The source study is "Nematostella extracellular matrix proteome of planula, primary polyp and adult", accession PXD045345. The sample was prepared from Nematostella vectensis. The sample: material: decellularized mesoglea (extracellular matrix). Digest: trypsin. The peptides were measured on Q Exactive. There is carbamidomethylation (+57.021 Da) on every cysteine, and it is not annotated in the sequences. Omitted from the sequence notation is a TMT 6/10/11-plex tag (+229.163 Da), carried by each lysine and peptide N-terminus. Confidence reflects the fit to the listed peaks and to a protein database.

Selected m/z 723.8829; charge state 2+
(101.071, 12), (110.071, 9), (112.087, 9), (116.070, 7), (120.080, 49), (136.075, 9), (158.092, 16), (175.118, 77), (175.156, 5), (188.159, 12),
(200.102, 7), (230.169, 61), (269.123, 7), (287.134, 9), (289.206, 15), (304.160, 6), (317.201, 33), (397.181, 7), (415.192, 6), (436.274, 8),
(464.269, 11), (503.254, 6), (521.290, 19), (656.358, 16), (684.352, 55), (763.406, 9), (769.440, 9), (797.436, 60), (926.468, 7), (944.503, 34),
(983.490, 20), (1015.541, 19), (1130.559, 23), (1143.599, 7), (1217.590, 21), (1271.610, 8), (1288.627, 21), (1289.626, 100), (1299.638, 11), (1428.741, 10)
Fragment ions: y1 +R (175.118); y2 +E (304.160); y4 +AQ (503.254); y6 +IF (763.406); y7 +Y (926.468); y8 +G (983.490); y9 +F (1130.559); b1 +S (317.201); b2 +F (464.269); b3 +G (521.290); b4 +Y (684.352); b5 +I (797.436); b6 +F (944.503); b7 +A (1015.541); b8 +Q (1143.599); y1-NH3 (158.092); y2-NH3 (287.134); y3-NH3 (415.192); a1 (289.206); a2 (436.274); a4 (656.358); a5 (769.440); internal AQ (200.102); immonium Q (101.071); immonium R-NH3 (112.087); immonium F (120.080); immonium Y (136.075); tag ion (230.169)
Ranking:
1) SFGYIFAQER | 0.99
Mods: only the fixed ones
Monoisotopic mass: 1445.7506 Da
Error: +0.4 ppm
Bonds covered: 9 of 9
Measured neutral mass: 1445.751 Da